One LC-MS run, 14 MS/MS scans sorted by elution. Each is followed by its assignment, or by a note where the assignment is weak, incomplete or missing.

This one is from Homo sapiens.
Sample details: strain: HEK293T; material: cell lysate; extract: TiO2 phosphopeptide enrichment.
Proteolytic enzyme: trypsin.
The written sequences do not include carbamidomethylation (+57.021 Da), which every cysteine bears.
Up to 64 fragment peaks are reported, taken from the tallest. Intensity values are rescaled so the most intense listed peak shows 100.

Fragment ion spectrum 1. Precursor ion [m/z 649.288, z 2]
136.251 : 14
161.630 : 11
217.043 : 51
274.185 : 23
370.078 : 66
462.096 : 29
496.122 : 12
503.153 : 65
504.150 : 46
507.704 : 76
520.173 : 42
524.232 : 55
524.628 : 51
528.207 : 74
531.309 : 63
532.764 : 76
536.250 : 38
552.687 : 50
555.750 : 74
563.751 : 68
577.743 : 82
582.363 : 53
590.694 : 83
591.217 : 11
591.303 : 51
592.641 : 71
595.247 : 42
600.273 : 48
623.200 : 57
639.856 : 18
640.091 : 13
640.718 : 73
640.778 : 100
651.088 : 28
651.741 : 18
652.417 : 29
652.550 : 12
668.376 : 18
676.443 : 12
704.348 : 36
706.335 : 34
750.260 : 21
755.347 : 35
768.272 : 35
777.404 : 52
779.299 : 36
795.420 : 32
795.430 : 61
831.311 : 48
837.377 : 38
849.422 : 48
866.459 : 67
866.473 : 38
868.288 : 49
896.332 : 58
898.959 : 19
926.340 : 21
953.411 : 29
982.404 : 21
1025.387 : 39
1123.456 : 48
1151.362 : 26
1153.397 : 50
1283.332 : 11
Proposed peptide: TSY(ph)AQHQQVR (0.95)
Explained intensity: 18%
Backbone bonds with an ion: 6 of 9
Source protein: Small ribosomal subunit protein eS1 (RPS3A, P61247)
Residues the ladder does not order: T1-Y3, Q5-H6
Annotated peaks: parent-NH3++ (640.778); y_7+ (866.459); b_4+ (503.153); b_7+ (896.332); y_7-NH3+ (849.422); b_9+ (1123.456); b_6+ (768.272); y_6+ (795.420); y_2+ (274.185); b_6-H2O+ (750.260)

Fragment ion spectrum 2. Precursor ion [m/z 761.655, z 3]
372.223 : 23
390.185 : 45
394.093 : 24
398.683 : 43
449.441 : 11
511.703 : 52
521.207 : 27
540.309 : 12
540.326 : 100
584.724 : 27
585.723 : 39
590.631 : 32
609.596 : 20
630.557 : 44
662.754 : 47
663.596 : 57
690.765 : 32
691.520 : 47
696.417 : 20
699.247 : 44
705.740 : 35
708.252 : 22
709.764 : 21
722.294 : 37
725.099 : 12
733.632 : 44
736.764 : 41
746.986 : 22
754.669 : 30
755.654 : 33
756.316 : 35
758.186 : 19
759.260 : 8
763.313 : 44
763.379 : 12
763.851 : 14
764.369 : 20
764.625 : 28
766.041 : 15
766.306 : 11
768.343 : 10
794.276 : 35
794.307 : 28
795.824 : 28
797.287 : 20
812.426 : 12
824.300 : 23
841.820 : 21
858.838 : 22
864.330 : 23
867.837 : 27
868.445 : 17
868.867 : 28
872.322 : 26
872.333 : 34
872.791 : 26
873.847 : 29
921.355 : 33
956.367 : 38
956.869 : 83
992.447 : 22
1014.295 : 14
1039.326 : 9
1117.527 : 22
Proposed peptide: RQGSEHTY(ph)ESCGDGVPAPQK (0.90)
Explained intensity: 24%
Backbone bonds with an ion: 7 of 19
Source protein: Ubiquitin carboxyl-terminal hydrolase 36 (USP36, Q9P275)
Residues the ladder does not order: R1-T7, Y8-E9, S10-C11, G14-V15, P16-A17, P18-K20
Annotated peaks: b_17++ isotope (956.869); b_11-H2O++ (699.247); b_7++ (398.683); b_12++ (736.764); b_17++ (956.367); b_13++ (794.276); parent-H2O+++ (755.654); b_9++ (584.724); b_15++ (872.322); y_3+ (372.223); b_11++ (708.252); y_9+ (868.445); y_5+ (540.309)

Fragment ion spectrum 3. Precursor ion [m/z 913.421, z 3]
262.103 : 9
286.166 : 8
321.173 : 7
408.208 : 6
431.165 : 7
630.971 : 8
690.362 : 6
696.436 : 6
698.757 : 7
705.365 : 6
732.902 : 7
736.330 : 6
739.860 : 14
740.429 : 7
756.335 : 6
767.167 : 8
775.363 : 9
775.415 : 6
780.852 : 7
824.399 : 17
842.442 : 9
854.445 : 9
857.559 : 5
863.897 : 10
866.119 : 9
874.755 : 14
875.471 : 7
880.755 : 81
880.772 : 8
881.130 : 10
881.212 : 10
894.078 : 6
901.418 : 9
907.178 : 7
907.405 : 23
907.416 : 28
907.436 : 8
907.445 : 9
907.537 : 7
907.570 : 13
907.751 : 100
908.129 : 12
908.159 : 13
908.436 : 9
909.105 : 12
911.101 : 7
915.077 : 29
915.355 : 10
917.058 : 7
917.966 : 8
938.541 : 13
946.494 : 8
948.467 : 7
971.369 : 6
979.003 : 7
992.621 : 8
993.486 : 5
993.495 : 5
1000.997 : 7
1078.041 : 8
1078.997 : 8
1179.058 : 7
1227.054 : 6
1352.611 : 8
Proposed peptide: ERPVQSLKTS(ph)RDTS(ph)PSSGSAVSSSK (0.40); alternatively ERPVQSLKT(ph)SRDTS(ph)PSSGSAVSSSK (0.20); alternatively ERPVQSLKTSRDT(ph)S(ph)PSSGSAVSSSK (0.10); alternatively ERPVQS(ph)LKTSRDTS(ph)PSSGSAVSSSK (0.05)
The fragments leave the site open.
Annotated peaks for the leading candidate: parent-NH3+++ (907.751); parent-H3PO4+++ (880.755); parent-H2O+++ (907.416); b_14-H3PO4++ (824.399); b_8+ (938.541); internal SSS (262.103); y_3+ (321.173); y_4+ (408.208); b_12-H3PO4++ (690.362); y_23++ (1227.054); y_11+ (993.486)

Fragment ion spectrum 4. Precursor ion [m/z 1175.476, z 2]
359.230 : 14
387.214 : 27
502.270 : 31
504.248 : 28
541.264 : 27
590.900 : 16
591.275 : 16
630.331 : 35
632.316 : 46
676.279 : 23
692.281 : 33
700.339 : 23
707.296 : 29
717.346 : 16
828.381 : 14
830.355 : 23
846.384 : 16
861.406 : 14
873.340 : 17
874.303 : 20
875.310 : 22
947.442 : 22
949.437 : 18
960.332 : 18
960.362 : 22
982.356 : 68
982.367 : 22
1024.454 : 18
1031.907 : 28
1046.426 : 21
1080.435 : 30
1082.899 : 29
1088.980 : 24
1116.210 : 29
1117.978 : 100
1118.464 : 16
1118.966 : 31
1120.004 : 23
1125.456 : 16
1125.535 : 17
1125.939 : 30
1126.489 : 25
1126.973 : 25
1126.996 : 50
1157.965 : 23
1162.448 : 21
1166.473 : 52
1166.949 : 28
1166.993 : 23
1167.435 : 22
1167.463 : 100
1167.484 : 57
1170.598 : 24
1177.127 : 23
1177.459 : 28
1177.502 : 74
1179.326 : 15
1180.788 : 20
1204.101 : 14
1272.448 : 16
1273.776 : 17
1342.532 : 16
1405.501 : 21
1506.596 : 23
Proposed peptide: SSLVNESETNQNSS(ph)SDSEAER (0.45); alternatively SSLVNESETNQNSSS(ph)DSEAER (0.30); alternatively SSLVNESETNQNS(ph)SSDSEAER (0.05)
The fragments leave the site open.
Source protein: Transcription factor 7-like 2 (TCF7L2, Q9NQB0)
Annotated peaks for the leading candidate: y_17++ (982.356); parent-H2O++ (1166.473); parent-H3PO4++ isotope (1126.996); parent-NH3++ (1166.949); y_4+ (504.248); y_18++ (1031.907); parent-H3PO4++ (1126.489); b_9+ (947.442); y_8+ (960.332); b_7+ (717.346); b_8+ (846.384); y_5+ (591.275); y_11-NH3+ (1272.448); b_8-H2O+ (828.381)

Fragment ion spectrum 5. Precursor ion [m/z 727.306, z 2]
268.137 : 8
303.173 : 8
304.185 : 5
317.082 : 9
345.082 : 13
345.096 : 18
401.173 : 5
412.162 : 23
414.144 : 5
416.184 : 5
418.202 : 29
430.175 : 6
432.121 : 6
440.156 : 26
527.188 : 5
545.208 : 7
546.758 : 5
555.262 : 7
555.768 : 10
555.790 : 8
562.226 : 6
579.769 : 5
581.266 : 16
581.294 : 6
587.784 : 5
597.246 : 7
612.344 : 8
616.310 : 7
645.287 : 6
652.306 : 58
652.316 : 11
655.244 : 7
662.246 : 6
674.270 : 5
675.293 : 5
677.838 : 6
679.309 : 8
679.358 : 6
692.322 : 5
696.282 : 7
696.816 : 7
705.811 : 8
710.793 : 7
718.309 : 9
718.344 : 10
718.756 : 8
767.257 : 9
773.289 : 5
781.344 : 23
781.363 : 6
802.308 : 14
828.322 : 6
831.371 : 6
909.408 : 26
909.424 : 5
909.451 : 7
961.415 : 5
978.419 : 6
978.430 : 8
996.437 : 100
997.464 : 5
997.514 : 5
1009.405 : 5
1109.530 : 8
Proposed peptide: Y(ph)TISQEAYDQR (0.99)
Explained intensity: 54%
Backbone bonds with an ion: 8 of 10
Source protein: Tubulin-folding cofactor B (TBCB, Q99426)
Residues the ladder does not order: Y1-T2, Q10-R11
Annotated peaks: y_8+ (996.437); y_5+ (652.306); y_3+ (418.202); b_3-H2O+ (440.156); y_7+ (909.408); y_6+ (781.344); y_4+ (581.266); b_6+ (802.308); b_2+ (345.082); parent-H2O++ (718.309); y_2+ (303.173); y_9+ (1109.530); y_8-H2O+ (978.430); b_4+ (545.208); b_5-H2O+ (655.244); y_9++ (555.262); a_3+ (430.175); b_4-H2O+ (527.188); y_3-NH3+ (401.173); y_9-NH3++ (546.758)

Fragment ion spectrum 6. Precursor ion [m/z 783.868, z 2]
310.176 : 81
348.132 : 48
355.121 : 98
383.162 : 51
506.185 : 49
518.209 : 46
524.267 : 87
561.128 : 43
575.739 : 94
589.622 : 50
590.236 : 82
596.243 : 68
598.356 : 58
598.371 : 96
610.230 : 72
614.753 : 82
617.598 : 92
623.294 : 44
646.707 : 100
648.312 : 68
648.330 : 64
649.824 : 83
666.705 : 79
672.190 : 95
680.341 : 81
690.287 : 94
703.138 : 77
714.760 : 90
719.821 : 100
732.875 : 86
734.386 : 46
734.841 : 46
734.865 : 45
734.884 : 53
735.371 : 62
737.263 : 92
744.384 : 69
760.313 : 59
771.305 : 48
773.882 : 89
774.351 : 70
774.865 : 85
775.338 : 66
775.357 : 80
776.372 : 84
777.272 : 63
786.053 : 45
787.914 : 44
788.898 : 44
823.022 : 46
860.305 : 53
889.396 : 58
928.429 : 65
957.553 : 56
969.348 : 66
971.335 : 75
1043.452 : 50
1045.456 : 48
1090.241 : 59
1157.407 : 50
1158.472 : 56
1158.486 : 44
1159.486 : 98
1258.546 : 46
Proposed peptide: RTQIVY(ph)SDDVYK (0.90)
Explained intensity: 16%
Backbone bonds with an ion: 5 of 11
Source protein: Negative elongation factor E (NELFE, P18615)
Residues the ladder does not order: R1-V5, Y6-S7, Y11-K12
Annotated peaks: b_5+ (598.371); y_4+ (524.267); parent-H2O++ (774.865); y_2+ (310.176); parent-NH3++ (775.357); y_7+ (969.348); b_7+ (928.429); parent-H3PO4++ (734.884); b_8+ (1043.452); b_9+ (1158.486)

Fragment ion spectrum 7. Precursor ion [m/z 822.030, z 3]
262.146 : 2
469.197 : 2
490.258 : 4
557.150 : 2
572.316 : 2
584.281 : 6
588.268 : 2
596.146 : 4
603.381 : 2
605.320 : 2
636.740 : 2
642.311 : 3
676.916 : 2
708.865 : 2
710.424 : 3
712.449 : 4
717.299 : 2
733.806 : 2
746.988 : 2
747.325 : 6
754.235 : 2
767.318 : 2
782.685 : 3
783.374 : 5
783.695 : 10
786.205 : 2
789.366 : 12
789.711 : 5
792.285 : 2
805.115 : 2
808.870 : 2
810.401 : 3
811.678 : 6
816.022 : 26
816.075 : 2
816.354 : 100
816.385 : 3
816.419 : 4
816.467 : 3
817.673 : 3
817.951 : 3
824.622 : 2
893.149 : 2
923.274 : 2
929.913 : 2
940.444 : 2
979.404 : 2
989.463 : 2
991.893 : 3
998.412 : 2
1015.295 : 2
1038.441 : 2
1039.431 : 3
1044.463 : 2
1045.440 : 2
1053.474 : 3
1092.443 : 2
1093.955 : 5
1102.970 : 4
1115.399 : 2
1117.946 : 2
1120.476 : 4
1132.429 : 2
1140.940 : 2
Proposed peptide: QPYPS(ph)RPPFDNQHSQDLDSR (0.65); alternatively QPYPSRPPFDNQHS(ph)QDLDSR (0.15)
The fragments leave the site open.
Source protein: Tight junction protein 1 (TJP1, Q07157)
Annotated peaks for the leading candidate: parent-NH3+++ (816.354); parent-H2O+++ (816.022); parent-H3PO4+++ (789.366); y_18+++ isotope (747.325); b_10-H3PO4++ (584.281); y_4+ (490.258); y_2+ (262.146); y_18+++ (746.988); b_17++ (1044.463); y_17++ (1038.441); b_16-NH3++ (979.404); y_5-NH3+ (588.268); y_17-H3PO4++ (989.463)

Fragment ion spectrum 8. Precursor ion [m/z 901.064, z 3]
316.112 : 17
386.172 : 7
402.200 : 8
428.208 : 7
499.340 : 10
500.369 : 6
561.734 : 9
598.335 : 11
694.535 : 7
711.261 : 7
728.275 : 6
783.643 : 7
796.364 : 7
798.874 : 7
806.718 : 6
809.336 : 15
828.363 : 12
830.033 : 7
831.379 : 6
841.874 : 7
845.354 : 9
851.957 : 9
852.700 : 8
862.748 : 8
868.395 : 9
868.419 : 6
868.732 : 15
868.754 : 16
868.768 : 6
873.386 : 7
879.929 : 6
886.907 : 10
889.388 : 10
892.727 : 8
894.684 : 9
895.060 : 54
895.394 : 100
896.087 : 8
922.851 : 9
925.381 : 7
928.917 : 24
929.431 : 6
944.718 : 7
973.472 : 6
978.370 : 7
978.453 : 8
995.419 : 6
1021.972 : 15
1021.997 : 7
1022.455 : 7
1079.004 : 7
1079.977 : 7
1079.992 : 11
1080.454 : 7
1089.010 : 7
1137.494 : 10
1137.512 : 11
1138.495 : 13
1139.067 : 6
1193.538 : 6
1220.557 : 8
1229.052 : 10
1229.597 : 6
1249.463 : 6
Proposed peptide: EDALDDSVSSSSVHAS(ph)PLASS(ph)PVRK (0.40); alternatively EDALDDSVSSSSVHASPLAS(ph)S(ph)PVRK (0.10); alternatively EDALDDSVSSSSVHAS(ph)PLAS(ph)SPVRK (0.10); alternatively EDALDDSVSSSS(ph)VHAS(ph)PLASSPVRK (0.05)
The fragments leave the site open.
Annotated peaks for the leading candidate: parent-NH3+++ (895.394); parent-H2O+++ (895.060); y_17++ (928.917); b_3+ (316.112); y_19++ (1021.972); parent-H3PO4+++ isotope (868.732); y_4+ (499.340); y_23++ (1229.052); b_8+ (845.354); parent-H3PO4+++ (868.395); y_18++ (978.453); y_23-NH3++ (1220.557); y_15++ (841.874); y_17-H3PO4++ (879.929); b_7-H2O+ (728.275); y_22++ (1193.538)

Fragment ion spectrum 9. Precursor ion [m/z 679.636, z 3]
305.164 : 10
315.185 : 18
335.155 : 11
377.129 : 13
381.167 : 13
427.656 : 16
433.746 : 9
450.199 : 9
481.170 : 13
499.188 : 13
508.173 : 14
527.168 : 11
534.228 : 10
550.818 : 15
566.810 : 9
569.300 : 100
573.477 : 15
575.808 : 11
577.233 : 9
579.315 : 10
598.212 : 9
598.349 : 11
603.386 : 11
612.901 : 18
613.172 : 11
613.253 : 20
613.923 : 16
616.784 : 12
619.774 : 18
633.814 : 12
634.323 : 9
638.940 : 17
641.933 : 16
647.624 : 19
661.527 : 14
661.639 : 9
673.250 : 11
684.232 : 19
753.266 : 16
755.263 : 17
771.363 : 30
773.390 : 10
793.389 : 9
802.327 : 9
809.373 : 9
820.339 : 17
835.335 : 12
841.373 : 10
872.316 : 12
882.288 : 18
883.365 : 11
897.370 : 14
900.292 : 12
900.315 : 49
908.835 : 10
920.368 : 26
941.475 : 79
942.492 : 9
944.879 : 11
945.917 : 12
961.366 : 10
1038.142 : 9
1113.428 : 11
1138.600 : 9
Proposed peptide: RSDS(ph)ASSEPVGIYQGFEK (0.45); alternatively RS(ph)DSASSEPVGIYQGFEK (0.25); alternatively RSDSAS(ph)SEPVGIYQGFEK (0.25)
The fragments leave the site open.
Source protein: Protein kinase C delta type (PRKCD, Q05655)
Annotated peaks for the leading candidate: y_10++ (569.300); y_8+ (941.475); b_8+ (900.315); y_6+ (771.363); b_6+ (684.232); b_8-H2O+ (882.288); b_7-H2O+ (753.266); y_16++ (897.370); b_9++ (499.188); b_7-H2O++ (377.129); y_11++ (633.814); a_8+ (872.316); b_17++ (945.917); b_11++ (577.233); b_8-H3PO4+ (802.327); b_9-H3PO4++ (450.199)

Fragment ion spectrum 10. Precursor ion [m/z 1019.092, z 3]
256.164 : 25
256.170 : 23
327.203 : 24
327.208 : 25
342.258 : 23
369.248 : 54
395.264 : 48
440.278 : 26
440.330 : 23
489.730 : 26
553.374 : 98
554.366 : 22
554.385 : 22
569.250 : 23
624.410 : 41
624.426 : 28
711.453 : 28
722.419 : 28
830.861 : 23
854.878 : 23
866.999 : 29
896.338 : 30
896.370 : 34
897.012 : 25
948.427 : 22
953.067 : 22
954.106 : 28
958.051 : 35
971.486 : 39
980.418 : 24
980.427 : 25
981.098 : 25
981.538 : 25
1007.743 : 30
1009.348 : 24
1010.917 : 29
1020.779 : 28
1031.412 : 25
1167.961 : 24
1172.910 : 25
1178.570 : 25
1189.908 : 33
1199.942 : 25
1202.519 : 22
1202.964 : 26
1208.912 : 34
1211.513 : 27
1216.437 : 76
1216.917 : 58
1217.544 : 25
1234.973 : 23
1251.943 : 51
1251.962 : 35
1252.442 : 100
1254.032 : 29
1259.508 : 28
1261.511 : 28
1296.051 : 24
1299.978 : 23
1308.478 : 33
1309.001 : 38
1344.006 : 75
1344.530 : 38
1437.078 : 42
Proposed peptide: LAALALASSENSSS(ph)T(ph)PEECEEMSEKPK (0.15); alternatively LAALALASSENSSST(ph)PEECEEMS(ph)EKPK (0.15); alternatively LAALALASSENSS(ph)ST(ph)PEECEEMSEKPK (0.10); alternatively LAALALASSENS(ph)SST(ph)PEECEEMSEKPK (0.10)
The fragments leave the site open.
Annotated peaks for the leading candidate: y_21++ isotope (1252.442); b_6+ (553.374); y_20++ (1216.437); y_23++ (1344.006); b_4+ (369.248); y_21++ (1251.943); b_7+ (624.410); y_22++ (1308.478); y_22-H3PO4++ (1259.508); b_8+ (711.453); y_21-H3PO4++ (1202.964); b_5+ (440.278); b_3+ (256.164); y_19++ (1172.910); internal AALA (327.203); y_9++ (569.250); y_22-NH3++ (1299.978)

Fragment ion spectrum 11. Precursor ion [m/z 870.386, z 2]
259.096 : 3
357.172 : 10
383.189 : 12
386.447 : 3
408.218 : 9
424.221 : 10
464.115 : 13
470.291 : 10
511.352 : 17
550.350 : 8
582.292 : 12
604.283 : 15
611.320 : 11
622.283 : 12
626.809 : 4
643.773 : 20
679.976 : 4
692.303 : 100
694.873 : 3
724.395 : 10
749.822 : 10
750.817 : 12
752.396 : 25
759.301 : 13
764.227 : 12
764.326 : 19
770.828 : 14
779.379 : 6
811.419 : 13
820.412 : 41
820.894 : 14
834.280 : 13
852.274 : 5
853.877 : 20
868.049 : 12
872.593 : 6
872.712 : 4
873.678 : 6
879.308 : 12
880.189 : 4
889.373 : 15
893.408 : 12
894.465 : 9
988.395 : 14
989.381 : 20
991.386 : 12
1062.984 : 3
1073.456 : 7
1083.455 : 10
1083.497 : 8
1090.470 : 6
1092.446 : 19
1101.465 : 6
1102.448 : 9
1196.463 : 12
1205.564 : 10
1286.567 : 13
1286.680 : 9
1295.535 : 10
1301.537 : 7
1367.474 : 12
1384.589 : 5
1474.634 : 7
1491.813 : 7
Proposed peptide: AGIDPNAITY(ph)GYYNK (0.65); alternatively AGIDPNAITYGY(ph)YNK (0.20)
The fragments leave the site open.
Source protein: C-myc promoter-binding protein (DENND4A, Q7Z401)
Annotated peaks for the leading candidate: y_11++ (692.303); b_8+ (752.396); y_10++ (643.773); y_7+ (988.395); y_10+ (1286.567); b_7-NH3+ (622.283); y_12++ (749.822); y_3+ (424.221); y_8-H2O+ (1083.455); b_4+ (357.172); y_8+ (1101.465)

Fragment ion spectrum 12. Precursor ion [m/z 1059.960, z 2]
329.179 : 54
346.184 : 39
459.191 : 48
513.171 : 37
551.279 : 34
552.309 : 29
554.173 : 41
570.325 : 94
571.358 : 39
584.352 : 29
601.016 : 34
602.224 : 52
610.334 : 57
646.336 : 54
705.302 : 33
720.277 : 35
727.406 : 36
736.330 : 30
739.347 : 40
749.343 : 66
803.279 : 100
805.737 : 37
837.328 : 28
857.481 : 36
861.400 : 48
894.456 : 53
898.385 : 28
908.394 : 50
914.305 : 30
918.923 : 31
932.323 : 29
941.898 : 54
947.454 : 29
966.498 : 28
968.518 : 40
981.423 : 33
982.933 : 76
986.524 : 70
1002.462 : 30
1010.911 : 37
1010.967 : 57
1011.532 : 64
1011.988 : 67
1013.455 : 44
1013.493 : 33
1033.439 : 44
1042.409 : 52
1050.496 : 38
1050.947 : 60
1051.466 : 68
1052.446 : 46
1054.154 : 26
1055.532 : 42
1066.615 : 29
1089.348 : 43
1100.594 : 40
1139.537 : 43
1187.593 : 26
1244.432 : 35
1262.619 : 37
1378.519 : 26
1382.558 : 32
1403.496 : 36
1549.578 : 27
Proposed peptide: ASQGLLSSIENSESDSS(ph)EAK (0.40); alternatively ASQGLLSSIENSESDS(ph)SEAK (0.40); alternatively ASQGLLSSIENSES(ph)DSSEAK (0.05)
The fragments leave the site open.
Source protein: Telomere-associated protein RIF1 (RIF1, Q5UIP0)
Annotated peaks for the leading candidate: y_7+ (803.279); b_6+ (570.325); b_10+ (986.524); parent-H2O++ (1050.947); parent-H3PO4++ (1010.967); y_3-H2O+ (329.179); y_17-NH3++ (908.394); b_10-H2O+ (968.518); b_9+ (857.481); y_11-H2O+ (1244.432); y_7-H3PO4+ (705.302); y_8-H2O+ (914.305); y_8+ (932.323); b_6-H2O+ (552.309); y_14+ (1549.578); b_12+ (1187.593)

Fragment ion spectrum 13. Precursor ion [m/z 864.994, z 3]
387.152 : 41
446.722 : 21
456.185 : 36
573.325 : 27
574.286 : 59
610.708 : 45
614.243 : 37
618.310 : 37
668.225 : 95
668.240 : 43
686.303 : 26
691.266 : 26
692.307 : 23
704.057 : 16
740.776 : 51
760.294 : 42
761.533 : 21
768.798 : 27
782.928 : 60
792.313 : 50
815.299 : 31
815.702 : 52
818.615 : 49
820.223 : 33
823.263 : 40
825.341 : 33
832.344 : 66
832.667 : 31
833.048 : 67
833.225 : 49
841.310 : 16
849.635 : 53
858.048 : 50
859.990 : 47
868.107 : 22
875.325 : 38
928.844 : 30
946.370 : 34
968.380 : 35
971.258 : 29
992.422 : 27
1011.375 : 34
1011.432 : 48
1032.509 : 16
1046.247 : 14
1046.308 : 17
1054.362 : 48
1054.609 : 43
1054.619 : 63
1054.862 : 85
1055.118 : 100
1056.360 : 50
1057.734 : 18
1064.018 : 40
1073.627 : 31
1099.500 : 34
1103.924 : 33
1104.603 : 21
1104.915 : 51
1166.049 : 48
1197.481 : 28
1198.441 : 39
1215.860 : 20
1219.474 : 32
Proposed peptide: AEGEWEDQEALDY(ph)FS(ph)DKESGK (0.50); alternatively AEGEWEDQEALDY(ph)FSDKES(ph)GK (0.30); alternatively AEGEWEDQEALDYFS(ph)DKES(ph)GK (0.05)
The fragments leave the site open.
Source protein: Bcl-2-associated transcription factor 1 (BCLAF1, Q9NYF8)
Annotated peaks for the leading candidate: y_10++ (668.225); parent-H3PO4+++ (832.344); y_9++ (610.708); y_12++ (760.294); b_4+ (387.152); y_15++ (946.370); y_17++ (1103.924)

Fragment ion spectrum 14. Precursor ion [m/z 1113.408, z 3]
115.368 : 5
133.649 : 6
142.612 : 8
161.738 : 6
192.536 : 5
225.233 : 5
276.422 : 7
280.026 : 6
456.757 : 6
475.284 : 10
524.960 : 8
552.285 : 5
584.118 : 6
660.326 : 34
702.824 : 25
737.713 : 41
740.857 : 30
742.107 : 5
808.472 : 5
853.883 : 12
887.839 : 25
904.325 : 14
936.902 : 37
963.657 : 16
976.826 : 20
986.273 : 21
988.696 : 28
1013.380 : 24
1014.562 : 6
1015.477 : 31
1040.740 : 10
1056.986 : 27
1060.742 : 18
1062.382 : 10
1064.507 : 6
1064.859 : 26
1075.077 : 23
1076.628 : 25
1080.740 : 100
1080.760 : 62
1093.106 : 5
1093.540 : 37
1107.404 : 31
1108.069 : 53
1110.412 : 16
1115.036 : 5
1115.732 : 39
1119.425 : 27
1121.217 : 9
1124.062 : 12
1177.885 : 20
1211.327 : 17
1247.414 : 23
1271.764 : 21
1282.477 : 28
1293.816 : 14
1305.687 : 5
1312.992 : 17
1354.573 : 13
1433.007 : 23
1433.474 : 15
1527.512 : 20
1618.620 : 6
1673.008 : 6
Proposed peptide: TEQDHYETDY(ph)TTGGES(ph)CDELEEDWIR (0.20); alternatively TEQDHYETDYT(ph)TGGES(ph)CDELEEDWIR (0.15); alternatively TEQDHYETDYTT(ph)GGES(ph)CDELEEDWIR (0.10); alternatively TEQDHY(ph)ETDY(ph)TTGGESCDELEEDWIR (0.05)
The fragments leave the site open.
Annotated peaks for the leading candidate: parent-H3PO4+++ (1080.740); parent-H2O+++ (1107.404); b_9+ (1119.425); y_14++ (887.839); y_22++ (1433.007); y_17++ (1110.412); b_15++ (904.325)